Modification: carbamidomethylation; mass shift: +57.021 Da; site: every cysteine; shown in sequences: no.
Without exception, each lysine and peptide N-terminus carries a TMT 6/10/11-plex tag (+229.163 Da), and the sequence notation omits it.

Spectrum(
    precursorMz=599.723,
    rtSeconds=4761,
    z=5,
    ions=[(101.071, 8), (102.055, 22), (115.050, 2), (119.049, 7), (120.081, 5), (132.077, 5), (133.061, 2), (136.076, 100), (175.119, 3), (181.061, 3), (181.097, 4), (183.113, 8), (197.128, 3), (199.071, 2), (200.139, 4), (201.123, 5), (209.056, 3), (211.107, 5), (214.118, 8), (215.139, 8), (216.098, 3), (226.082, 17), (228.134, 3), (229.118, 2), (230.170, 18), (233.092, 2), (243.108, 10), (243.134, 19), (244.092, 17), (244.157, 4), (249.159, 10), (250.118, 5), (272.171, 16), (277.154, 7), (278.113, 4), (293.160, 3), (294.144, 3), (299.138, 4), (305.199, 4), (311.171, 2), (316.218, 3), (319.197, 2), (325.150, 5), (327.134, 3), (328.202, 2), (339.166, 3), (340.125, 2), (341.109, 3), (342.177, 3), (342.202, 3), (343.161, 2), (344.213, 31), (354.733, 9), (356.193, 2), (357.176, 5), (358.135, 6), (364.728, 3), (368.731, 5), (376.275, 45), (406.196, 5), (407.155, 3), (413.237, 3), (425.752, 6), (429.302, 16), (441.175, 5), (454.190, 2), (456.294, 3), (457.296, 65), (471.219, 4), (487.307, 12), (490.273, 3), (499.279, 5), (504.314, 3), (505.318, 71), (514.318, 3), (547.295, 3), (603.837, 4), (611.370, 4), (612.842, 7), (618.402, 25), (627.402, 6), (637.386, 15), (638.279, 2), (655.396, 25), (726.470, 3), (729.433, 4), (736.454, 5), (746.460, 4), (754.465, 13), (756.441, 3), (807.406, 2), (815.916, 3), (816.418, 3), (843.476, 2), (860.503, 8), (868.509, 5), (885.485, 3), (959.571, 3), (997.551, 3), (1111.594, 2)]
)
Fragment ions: 101.071 imm Q | 102.055 imm E | 136.076 imm Y | 183.113 int. TV-H2O | 200.139 int. NL-CO | 201.123 int. TV | 211.107 int. EV-H2O | 214.118 int. VN | 215.139 int. LE-CO | 216.098 int. NE-CO | 226.082 int. NE-H2O | 228.134 int. NL | 229.118 int. EV | 230.170 cleaved tag | 243.108 int. NQ | 243.134 int. LE | 244.092 int. NE | 244.157 y2-H2O^2 | 249.159 int. YL-CO | 250.118 int. NY-CO | 277.154 int. YL | 278.113 int. NY | 299.138 int. YY-CO | 316.218 a1 | 325.150 int. VNE-H2O | 327.134 int. YY | 339.166 int. ENL-H2O | 340.125 int. NEN-H2O | 342.177 int. VNQ | 342.202 int. LEV | 343.161 int. VNE | 344.213 b1 | 356.193 int. NQL | 357.176 int. ENL | 358.135 int. NEN | 364.728 y4-H2O^2 | 376.275 y1 | 406.196 int. YLE | 407.155 int. ENY | 429.302 a2 | 441.175 int. NYY | 457.296 b2 | 471.219 int. NENL | 487.307 y2-H2O | 505.318 y2 | 618.402 y3 | 627.402 a4 | 637.386 b4-H2O | 655.396 b4 | 726.470 a5 | 729.433 y4-NH3 | 736.454 b5-H2O | 746.460 y4 | 754.465 b5 | 843.476 y5-NH3 | 860.503 y5 | 868.509 b6 | 959.571 y6 | 997.551 b7 | 1111.594 b8
Best match: NIPTVNENLENYYLEVNQLEK, 99%
Intensity explained: 82%
Bond coverage: 13 of 20
Protein: Lumican (LUM, P51884)
Taxon: Homo sapiens
Observed mass: 2993.579 Da
Residues whose order the peaks leave open: P3-T4, L9-E15

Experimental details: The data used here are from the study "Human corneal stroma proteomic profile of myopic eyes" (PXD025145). Species of origin: Homo sapiens. Recorded for this sample: run type: fraction series; material: corneal stroma tissue (surgical lenticule); clinical group: myopia; tmt channels: low myopia (3 pools) and high myopia (3 pools); fraction: fraction 5. The protease used was trypsin. Setup: Q Exactive, HCD.